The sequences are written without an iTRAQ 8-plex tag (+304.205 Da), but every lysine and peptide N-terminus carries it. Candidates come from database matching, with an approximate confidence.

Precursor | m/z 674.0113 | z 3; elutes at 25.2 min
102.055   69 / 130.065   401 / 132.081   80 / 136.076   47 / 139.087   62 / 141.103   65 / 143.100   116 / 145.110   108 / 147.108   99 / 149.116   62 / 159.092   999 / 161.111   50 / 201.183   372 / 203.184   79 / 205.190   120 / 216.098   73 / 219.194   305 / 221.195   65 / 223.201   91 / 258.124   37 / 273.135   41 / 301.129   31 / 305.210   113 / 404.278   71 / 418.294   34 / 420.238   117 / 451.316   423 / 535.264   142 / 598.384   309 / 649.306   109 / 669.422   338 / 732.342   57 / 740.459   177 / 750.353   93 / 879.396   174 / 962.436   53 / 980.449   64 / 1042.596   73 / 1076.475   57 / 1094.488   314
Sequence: DDNTETNWAAFK 99%
Modified residues: only the fixed ones
Molecular formula: C75[13C]14H134N22[15N]2O29
Theoretical neutral mass: 2019.0159 Da
Error: -1.9 ppm
Matched intensity: 62%
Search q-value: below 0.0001
From protein: Coactosin-like protein (A0A3Q1G764)
Location: 19-30
Neutral mass: 2019.012 Da
Peak identities:
  102.055 imm E
  159.092 imm W
  216.098 int NT
  258.124 int WA
  273.135 int NW-CO
  301.129 int NW
  305.210 tag ion
  420.238 b1+
  451.316 y1+
  535.264 b2+
  598.384 y2+
  649.306 b3+
  669.422 y3+
  732.342 b4-H2O+
  740.459 y4+
  750.353 b4+
  879.396 b5+
  962.436 b6-H2O+
  980.449 b6+
  1076.475 b7-H2O+
  1094.488 b7+

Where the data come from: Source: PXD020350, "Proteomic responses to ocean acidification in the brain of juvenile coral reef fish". Sample: Acanthochromis polyacanthus. The sample was digested using trypsin. Instrument of acquisition: Q Exactive HF.